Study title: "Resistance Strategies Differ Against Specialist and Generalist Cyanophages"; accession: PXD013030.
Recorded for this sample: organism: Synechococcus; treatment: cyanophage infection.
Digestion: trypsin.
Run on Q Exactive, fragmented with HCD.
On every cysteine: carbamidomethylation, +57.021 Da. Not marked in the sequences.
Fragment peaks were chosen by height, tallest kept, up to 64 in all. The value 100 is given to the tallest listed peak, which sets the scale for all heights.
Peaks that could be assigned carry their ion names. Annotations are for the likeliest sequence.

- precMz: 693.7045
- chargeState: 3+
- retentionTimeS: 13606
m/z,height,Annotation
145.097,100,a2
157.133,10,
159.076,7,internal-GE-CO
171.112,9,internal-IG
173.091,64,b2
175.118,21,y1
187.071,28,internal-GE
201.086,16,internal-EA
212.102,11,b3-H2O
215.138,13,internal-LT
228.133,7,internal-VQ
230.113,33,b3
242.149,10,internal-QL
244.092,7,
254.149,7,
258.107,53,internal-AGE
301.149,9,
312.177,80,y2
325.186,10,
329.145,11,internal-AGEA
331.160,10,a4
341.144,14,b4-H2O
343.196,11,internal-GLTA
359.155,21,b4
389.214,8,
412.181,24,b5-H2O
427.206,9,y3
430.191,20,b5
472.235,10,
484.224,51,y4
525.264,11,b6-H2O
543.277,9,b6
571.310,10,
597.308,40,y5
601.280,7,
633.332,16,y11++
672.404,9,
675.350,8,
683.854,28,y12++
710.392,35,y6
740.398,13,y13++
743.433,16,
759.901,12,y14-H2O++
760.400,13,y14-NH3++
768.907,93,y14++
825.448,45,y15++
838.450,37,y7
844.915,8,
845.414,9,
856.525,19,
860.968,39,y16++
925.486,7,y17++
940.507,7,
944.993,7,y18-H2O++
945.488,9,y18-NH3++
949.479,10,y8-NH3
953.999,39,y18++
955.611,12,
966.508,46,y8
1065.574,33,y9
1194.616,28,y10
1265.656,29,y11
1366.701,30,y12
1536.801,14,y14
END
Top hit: TAGEAIGLTAEVQQLLGDHR
Estimated probability: 0.90
Formula: C88H147N27O31
Matched intensity: 88%
Cleavages seen: 18 of 19
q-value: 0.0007
Specificity: one end was not made by the enzyme